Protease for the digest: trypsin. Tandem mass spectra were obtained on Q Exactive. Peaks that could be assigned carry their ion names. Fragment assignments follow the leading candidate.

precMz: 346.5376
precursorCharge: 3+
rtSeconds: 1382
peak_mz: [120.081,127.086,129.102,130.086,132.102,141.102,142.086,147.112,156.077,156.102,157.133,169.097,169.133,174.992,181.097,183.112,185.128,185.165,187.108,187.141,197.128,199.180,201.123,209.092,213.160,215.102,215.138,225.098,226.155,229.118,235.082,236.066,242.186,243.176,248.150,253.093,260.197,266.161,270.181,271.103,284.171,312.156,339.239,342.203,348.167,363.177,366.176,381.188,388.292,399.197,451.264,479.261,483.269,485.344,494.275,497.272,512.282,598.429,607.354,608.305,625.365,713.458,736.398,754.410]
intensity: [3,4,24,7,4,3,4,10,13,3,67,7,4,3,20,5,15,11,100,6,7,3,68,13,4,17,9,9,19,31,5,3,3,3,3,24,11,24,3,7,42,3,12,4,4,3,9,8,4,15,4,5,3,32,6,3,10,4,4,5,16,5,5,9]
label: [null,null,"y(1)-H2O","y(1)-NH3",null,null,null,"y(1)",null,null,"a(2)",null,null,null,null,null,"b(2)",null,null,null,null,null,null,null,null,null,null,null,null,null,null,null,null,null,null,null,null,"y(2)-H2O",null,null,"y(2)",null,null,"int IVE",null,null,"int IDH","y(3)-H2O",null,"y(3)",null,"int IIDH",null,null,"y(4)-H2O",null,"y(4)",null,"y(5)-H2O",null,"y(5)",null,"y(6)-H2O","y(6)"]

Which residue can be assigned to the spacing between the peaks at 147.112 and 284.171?
Peak-to-peak difference 137.059; matches histidine (H), residue mass 137.059.

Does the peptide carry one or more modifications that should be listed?
None to report.

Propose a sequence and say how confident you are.
AIVEIIDHK (confidence 99%)

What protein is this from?
Large ribosomal subunit protein eL14 domain-containing protein (CC77DRAFT_954299, A0A177E1L5, Alternaria alternata), residues 436 to 444 (not unique: other genes encoding it, 2).